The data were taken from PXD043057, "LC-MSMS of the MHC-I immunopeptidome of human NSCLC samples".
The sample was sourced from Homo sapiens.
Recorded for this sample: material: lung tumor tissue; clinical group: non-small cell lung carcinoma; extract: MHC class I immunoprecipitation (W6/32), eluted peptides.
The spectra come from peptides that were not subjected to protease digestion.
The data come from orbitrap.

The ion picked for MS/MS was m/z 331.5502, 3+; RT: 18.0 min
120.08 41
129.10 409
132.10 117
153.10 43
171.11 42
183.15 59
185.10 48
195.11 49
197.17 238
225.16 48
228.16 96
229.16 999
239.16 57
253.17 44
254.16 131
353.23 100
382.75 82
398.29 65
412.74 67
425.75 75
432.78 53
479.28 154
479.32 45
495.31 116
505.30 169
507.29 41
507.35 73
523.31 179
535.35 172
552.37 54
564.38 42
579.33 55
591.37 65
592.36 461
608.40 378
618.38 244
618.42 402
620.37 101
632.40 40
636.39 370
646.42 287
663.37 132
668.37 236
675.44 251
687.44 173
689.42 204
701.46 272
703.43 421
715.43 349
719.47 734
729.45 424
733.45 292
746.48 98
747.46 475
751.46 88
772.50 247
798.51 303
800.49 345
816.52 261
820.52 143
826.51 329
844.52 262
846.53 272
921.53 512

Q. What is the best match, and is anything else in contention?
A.
  KIKRHTPL | very strong

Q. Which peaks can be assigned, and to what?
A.
* 229.16 = y2
* 747.46 = b6-17
* 733.45 = y6-18
* 646.42 = b5-17
* 846.53 = y7-18
* 844.52 = b7-17
* 523.31 = KRHT internal
* 535.35 = IKRH internal
* 132.10 = y1
* 746.48 = b6-18
* 751.46 = y6
* 382.75 = b6^2
* 398.29 = IKR internal
* 432.78 = y7^2
* 225.16 = b2-17

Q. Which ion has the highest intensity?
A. What appears at m/z 229.16 is y2, namely the last 2 residues (PL), charge 1+.